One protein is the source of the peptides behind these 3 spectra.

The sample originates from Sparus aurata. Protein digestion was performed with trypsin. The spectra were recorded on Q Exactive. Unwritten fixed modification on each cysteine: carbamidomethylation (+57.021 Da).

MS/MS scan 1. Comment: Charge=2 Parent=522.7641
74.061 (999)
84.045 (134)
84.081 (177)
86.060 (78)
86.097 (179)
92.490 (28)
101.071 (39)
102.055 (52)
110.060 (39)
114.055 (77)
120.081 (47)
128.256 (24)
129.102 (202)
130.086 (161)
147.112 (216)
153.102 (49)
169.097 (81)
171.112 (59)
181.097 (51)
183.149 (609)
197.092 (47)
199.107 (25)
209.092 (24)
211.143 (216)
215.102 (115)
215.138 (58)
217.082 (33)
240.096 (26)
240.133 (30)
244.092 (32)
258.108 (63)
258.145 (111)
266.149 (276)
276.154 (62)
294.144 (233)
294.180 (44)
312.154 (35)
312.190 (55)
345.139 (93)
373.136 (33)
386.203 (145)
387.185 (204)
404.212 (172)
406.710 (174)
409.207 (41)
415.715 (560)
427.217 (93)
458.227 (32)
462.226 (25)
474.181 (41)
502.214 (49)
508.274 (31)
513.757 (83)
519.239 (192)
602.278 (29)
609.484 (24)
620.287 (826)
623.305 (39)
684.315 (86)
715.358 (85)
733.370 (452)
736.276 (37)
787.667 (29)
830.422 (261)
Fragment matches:
y1 147.11
y2 276.15
y3 404.21
y4 519.24
y5 620.29
y6 733.37
y7 830.42
y7++ 415.72
b1 114.06
b2 215.10
b3 312.15
y1-H2O 129.10
y1-NH3 130.09
y2-H2O 258.15
y3-H2O 386.20
y3-NH3 387.19
y4-NH3 502.21
y5-H2O 602.28
y6-H2O 715.36
y7-H2O++ 406.71
b2-H2O 197.09
b3-H2O 294.14
b5-H2O 508.27
b6-H2O 623.31
a1 86.06
precursor-H2O++ 513.76
int. TP-CO 171.11
int. TP-H2O 181.10
int. PL-CO 183.15
int. TP 199.11
int. PL 211.14
int. LT 215.14
int. TD 217.08
int. QE-H2O 240.10
int. DQ 244.09
int. QE 258.11
int. TPL-H2O 294.18
int. TPL 312.19
int. TDQ 345.14
int. DQE 373.14
int. PLTD 427.22
int. LTDQ 458.23
int. TDQE 474.18
int. PLTDQE 684.32
imm T 74.06
imm E-H2O 84.05
imm K-NH3 84.08
imm L/I 86.10
imm Q 101.07
imm E 102.06
Proposed sequence: [Acetyl]-ATPLTDQEK 99%

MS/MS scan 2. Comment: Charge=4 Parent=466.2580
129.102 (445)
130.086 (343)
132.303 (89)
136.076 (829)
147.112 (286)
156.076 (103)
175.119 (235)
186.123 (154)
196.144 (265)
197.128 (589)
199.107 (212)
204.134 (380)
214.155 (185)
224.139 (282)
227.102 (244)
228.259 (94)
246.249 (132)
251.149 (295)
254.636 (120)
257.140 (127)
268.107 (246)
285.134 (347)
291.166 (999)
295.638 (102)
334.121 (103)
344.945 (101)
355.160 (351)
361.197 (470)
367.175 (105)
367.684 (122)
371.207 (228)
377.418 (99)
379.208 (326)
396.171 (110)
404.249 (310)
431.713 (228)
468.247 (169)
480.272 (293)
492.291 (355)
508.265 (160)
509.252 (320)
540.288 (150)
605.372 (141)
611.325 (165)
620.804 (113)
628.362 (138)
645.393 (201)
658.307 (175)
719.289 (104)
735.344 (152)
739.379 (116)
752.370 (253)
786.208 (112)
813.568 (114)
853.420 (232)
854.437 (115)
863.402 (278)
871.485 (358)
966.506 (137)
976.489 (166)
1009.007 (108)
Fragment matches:
y1 175.12
y4 540.29
y5 611.33
y6 739.38
y7 853.42
y8 966.51
b2 251.15
b3 379.21
b4 492.29
b5 605.37
y10-NH3++ 620.80
b3-H2O 361.20
imm Y 136.08
Proposed sequence: HLQIIYQINQAHLDR 99%

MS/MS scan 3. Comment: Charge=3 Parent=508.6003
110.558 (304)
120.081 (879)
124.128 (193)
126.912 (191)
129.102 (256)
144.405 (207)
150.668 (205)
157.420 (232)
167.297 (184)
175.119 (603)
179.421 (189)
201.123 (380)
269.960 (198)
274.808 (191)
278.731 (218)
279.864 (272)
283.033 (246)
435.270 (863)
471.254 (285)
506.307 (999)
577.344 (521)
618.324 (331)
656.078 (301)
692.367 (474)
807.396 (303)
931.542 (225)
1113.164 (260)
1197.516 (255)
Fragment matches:
y1 175.12
y3 435.27
y4 506.31
y5 577.34
y6 692.37
y7 807.40
b4 471.25
b5 618.32
imm F 120.08
Proposed sequence: KLNDFVDDAAFIR 99%

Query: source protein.
Alpha-1,4 glucan phosphorylase (PYGL, A0A671WE08).

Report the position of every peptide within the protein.
ATPLTDQEK (2-10), HLQIIYQINQAHLDR (398-412), KLNDFVDDAAFIR (519-531).

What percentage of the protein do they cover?
The covered part amounts to 37 of 944 residues (4%).